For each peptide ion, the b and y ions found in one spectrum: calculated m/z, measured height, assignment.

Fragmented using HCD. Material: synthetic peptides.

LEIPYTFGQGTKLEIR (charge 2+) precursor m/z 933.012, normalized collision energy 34
175.119; 30 y1
243.134; 99 b2
288.203; 39 y2
501.291; 9 y9^2
574.825; 13 y10^2
625.349; 18 y11^2
658.425; 6 y5
706.880; 13 y12^2
755.407; 100 y13^2
816.494; 35 y7
944.552; 17 y8
1001.574; 58 y9
1148.642; 50 y10
1249.690; 45 y11
1412.753; 37 y12
1509.806; 91 y13

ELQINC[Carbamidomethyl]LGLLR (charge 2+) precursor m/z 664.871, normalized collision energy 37
175.119; 23 y1
243.134; 7 b2
288.203; 11 y2
371.193; 14 b3
401.287; 6 y3
458.309; 40 y4
571.393; 21 y5
731.423; 32 y6
845.466; 100 y7
958.550; 64 y8
1086.609; 26 y9

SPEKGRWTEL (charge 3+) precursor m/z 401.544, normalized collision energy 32
132.102; 100 y1
185.092; 30 b2
314.135; 11 b3
328.180; 8 b6^2
421.219; 10 b7^2
471.743; 14 b8^2
536.265; 13 b9^2
558.296; 9 y9^2
655.352; 6 b6
761.394; 12 y6
841.432; 4 b7
889.489; 12 y7
1018.532; 9 y8

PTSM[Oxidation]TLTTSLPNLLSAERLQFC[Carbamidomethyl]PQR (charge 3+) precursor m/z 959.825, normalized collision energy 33
175.119; 25 y1
199.108; 12 b2
286.140; 11 b3
400.230; 5 y3
433.175; 8 b4
534.223; 7 b5
552.790; 7 y8^2
866.452; 8 y14^2
914.978; 67 y15^2
948.472; 12 y7
971.520; 14 y16^2
1015.036; 38 y17^2
1065.560; 55 y18^2
1116.084; 100 y19^2
1172.626; 37 y20^2
1223.150; 30 y21^2
1233.616; 5 y9

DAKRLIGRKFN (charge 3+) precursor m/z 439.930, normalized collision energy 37
133.061; 70 y1
187.071; 13 b2
236.137; 14 b4^2
280.129; 8 y2
408.224; 8 y3
455.783; 16 b8^2
471.267; 14 b4
502.312; 21 y8^2
519.830; 35 b9^2
566.359; 100 y9^2
584.352; 22 b5
593.364; 56 b10^2
601.878; 43 y10^2
621.347; 48 y5
734.431; 16 y6
847.515; 14 y7

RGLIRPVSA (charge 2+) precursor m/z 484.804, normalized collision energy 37
177.087; 80 y2
214.130; 4 b2
276.155; 2 y3
298.703; 63 b5^2
327.214; 46 b3
347.230; 7 b6^2
373.208; 35 y4
396.764; 26 b7^2
440.298; 89 b4
529.309; 17 y5
596.399; 11 b5
642.393; 26 y6
755.477; 28 y7
812.499; 100 y8

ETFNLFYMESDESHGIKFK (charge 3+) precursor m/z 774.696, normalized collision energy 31
147.113; 25 y1
231.098; 22 b2
294.181; 36 y2
422.276; 26 y3
535.360; 5 y4
574.291; 16 y10^2
592.382; 22 y5
605.293; 5 b5
638.812; 22 y11^2
704.332; 59 y12^2
729.441; 14 y6
785.864; 100 y13^2
816.473; 13 y7
859.398; 97 y14^2
915.940; 24 y15^2
945.515; 21 y8
972.962; 19 y16^2
1046.496; 16 y17^2
1060.542; 14 y9
1147.574; 38 y10
1276.617; 28 y11
1407.657; 19 y12